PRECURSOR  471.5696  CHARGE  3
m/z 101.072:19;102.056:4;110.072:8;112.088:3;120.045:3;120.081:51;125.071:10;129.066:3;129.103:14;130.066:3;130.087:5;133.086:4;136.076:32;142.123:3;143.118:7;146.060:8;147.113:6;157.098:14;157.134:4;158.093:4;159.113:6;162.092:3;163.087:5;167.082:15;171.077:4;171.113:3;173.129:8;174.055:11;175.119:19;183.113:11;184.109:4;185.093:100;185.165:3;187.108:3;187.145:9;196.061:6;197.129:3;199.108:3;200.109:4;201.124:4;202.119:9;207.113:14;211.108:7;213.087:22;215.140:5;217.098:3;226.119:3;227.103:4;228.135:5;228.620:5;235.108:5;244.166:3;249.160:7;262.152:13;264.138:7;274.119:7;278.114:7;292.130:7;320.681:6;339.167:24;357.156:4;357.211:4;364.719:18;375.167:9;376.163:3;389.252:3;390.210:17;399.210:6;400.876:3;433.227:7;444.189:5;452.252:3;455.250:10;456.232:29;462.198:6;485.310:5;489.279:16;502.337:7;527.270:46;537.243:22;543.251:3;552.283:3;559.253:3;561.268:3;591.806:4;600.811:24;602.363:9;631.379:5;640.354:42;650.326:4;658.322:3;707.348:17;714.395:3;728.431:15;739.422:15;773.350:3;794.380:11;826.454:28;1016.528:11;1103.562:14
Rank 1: DPPSW(+3.99)SVLAGHSR
P(correct): 90%
Other possibilities: none in contention
Formula: C61H93N19O20
Error: +1.8 ppm
Bond coverage: 12 of 12
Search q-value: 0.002
Precursor neutral mass: 1411.687 Da
Order not shown by the fragments: none
Fragment matches: 101.072 = internal AG-CO, 110.072 = Imm-H, 112.088 = Imm-R-NH3, 129.066 = internal AG, 158.093 = y1-NH3+, 159.113 = internal SV-CO, 175.119 = y1+, 185.093 = a2+, 187.108 = internal SV, 200.109 = y3++, 213.087 = b2+, 228.620 = y4++, 262.152 = y2+, 264.138 = y5++, 278.114 = internal SW(+3.99), 292.130 = b3-H2O+, 320.681 = y6++, 357.156 = internal PSW(+3.99)-H2O, 375.167 = internal PSW(+3.99), 399.210 = y3+, 400.876 = y11+++, 433.227 = y12+++, 456.232 = y4+, 462.198 = internal PSW(+3.99)S, 527.270 = y5+, 552.283 = y10++, 559.253 = internal PPSW(+3.99)S, 561.268 = internal PSW(+3.99)SV, 591.806 = y11-H2O++, 600.811 = y11++, 640.354 = y6+, 658.322 = internal PPSW(+3.99)SV, 739.422 = y7+, 773.350 = b7+, 826.454 = y8+, 1016.528 = y9+, 1103.562 = y10+

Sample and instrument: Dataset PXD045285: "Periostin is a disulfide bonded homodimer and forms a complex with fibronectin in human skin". Species of origin: Homo sapiens. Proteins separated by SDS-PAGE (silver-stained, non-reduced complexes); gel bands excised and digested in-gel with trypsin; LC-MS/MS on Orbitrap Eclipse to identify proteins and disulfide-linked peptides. The sample: material: skin; fraction: lower gel band. Protease for the digest: trypsin. The instrument in this experiment was Orbitrap Eclipse; ions were fragmented by HCD.